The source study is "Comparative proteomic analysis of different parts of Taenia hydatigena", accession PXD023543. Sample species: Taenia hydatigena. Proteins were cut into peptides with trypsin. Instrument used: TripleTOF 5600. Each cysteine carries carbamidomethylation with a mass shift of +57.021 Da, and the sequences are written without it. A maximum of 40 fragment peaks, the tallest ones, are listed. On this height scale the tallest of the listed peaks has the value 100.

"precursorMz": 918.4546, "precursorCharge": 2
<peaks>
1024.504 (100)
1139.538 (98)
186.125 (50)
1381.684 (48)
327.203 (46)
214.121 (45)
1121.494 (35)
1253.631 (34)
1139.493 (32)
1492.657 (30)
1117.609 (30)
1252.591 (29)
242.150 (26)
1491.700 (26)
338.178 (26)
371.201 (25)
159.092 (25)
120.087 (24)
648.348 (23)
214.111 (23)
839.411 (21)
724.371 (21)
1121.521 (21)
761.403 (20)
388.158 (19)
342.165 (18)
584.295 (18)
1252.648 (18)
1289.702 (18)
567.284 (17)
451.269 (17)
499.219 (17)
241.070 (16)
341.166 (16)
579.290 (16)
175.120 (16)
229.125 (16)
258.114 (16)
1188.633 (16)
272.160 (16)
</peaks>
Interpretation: NVLQEIDWNSWLYR
Estimated probability: 0.99
Modifications: none
Calculated monoisotopic mass: 1834.9002 Da
Precursor mass error: -3.0 ppm
Explained intensity: 54%
Bonds covered: 9 of 13
Neutral mass: 1834.895 Da
Fragment ions: {"imm(W)": 159.092, "y1": 175.120, "a2": 186.125, "b2": 214.121, "LQ internal": 242.150, "b3": 327.203, "y2": 338.178, "y3": 451.269, "b5-NH3": 567.284, "b5": 584.295, "y5": 724.371, "y7": 1024.504, "y8-H2O": 1121.521, "y8": 1139.538, "y9": 1252.591, "y11-H2O": 1491.700, "y11-NH3": 1492.657}